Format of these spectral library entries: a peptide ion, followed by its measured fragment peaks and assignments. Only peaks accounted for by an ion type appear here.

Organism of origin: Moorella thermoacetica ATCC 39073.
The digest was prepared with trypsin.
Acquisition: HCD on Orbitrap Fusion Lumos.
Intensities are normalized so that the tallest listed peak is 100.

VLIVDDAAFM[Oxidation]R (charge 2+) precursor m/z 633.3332
```
#1 120.081;8 imm(F)
#2 158.093;4 y(1)-NH3
#3 175.121;13 y(1)
#4 185.165;96 a(2)
#5 199.182;9 int LI-CO
#6 213.160;100 b(2)
#7 227.176;8 int LI
#8 326.244;18 b(3)
#9 405.226;4 y(3)-CH4SO
#10 469.225;7 y(3)
#11 476.262;8 y(4)-CH4SO
#12 540.261;10 y(4)
#13 547.298;24 y(5)-CH4SO
#14 611.299;20 y(5)
#15 662.329;20 y(6)-CH4SO
#16 726.320;18 y(6)
#17 777.355;58 y(7)-CH4SO
#18 841.351;58 y(7)
#19 876.422;74 y(8)-CH4SO
#20 940.420;57 y(8)
#21 989.505;58 y(9)-CH4SO
#22 1053.507;35 y(9)
#23 1102.586;4 y(10)-CH4SO
```
How sure: 0.99

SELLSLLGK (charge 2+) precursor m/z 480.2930
```
#1 129.103;5 y(1)-H2O
#2 130.087;2 y(1)-NH3
#3 147.113;4 y(1)
#4 173.129;3 int LS-CO
#5 186.124;4 y(2)-H2O
#6 189.087;88 a(2)
#7 199.072;2 b(2)-H2O
#8 199.181;11 int LL-CO
#9 201.124;6 int LS
#10 204.135;31 y(2)
#11 215.139;3 int EL-CO
#12 217.082;100 b(2)
#13 227.176;8 int LL
#14 243.134;3 int EL
#15 296.197;18 int LLS-H2O
#16 299.209;1 y(3)-H2O
#17 312.157;4 b(3)-H2O
#18 314.208;17 int LLS
#19 317.219;33 y(3)
#20 330.166;22 b(3)
#21 371.229;3 int SLLG
#22 425.241;1 b(4)-H2O
#23 427.292;13 int LLSL
#24 430.303;14 y(4)
#25 443.249;1 b(4)
#26 499.325;1 y(5)-H2O
#27 512.273;2 b(5)-H2O
#28 517.335;67 y(5)
#29 612.409;3 y(6)-H2O
#30 630.419;70 y(6)
#31 725.493;3 y(7)-H2O
#32 743.504;92 y(7)
#33 854.536;4 y(8)-H2O
#34 872.546;3 y(8)
```
How sure: 0.99

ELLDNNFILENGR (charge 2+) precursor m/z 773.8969
```
#1 120.081;14 imm(F)
#2 175.119;33 y(1)
#3 201.123;10 int LD-CO
#4 215.139;71 a(2)
#5 225.123;12 b(2)-H2O
#6 229.119;11 int LD
#7 230.076;7 int DN
#8 232.140;10 y(2)
#9 243.134;42 b(2)
#10 244.093;6 int EN
#11 338.207;7 b(3)-H2O
#12 346.183;37 y(3)
#13 376.162;6 int NNF
#14 457.214;10 y(4)-H2O
#15 475.226;45 y(4)
#16 491.190;7 int DNNF
#17 571.285;8 y(5)-NH3
#18 588.310;100 y(5)
#19 681.322;9 b(6)-H2O
#20 701.395;76 y(6)
#21 828.392;12 b(7)-H2O
#22 848.463;51 y(7)
#23 945.473;6 y(8)-NH3
#24 962.509;35 y(8)
#25 1059.525;8 y(9)-NH3
#26 1076.552;46 y(9)
#27 1174.554;15 y(10)-NH3
#28 1191.577;80 y(10)
#29 1287.624;7 y(11)-NH3
#30 1304.659;33 y(11)
```
How sure: 0.99

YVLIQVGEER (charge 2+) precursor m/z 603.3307
```
#1 136.076;44 imm(Y)
#2 175.119;12 y(1)
#3 199.181;15 int LI-CO
#4 227.176;6 int LI
#5 235.144;89 a(2)
#6 242.150;5 int IQ
#7 245.132;16 b(2)-H2O
#8 263.139;70 b(2)
#9 304.162;14 y(2)
#10 350.176;5 y(6)-H2O++
#11 355.236;7 int LIQ
#12 376.224;27 b(3)
#13 490.226;29 y(4)
#14 589.295;36 y(5)
#15 699.344;10 y(6)-H2O
#16 700.328;18 y(6)-NH3
#17 717.355;85 y(6)
#18 830.439;69 y(7)
#19 943.530;100 y(8)
#20 1042.589;8 y(9)
```
How sure: 0.99